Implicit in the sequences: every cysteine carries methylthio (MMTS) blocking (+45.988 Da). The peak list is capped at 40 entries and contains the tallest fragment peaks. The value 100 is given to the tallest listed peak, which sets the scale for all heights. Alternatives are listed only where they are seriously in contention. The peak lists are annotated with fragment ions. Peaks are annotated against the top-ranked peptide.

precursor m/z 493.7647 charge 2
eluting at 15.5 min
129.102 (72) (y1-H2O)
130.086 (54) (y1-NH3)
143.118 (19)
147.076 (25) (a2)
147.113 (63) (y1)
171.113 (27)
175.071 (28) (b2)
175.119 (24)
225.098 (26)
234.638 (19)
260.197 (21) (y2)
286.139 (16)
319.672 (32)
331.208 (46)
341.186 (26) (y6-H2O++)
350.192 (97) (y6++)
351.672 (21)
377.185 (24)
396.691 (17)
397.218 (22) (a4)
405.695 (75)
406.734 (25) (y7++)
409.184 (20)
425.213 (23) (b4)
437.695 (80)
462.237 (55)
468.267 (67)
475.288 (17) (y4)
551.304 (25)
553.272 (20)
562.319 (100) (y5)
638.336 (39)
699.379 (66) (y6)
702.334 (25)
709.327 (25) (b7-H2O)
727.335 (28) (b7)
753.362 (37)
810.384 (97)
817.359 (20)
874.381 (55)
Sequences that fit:
- SSLHSSQLK - 99%
Mods: none; Formula: C41H71N13O15; Calculated monoisotopic mass: 985.5193 Da; Mass error: -4.5 ppm; Share of listed intensity explained: 44%; Protein match: CP-type G domain-containing protein (AXG93_4697s1010, A0A176VR49); Residues: 473-481; Precursor neutral mass: 985.515 Da; Specificity: one end was not made by the enzyme

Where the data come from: Source species: Marchantia polymorpha. For digestion, trypsin was used. Fragment spectra were generated by HCD and measured on Orbitrap Exploris 480.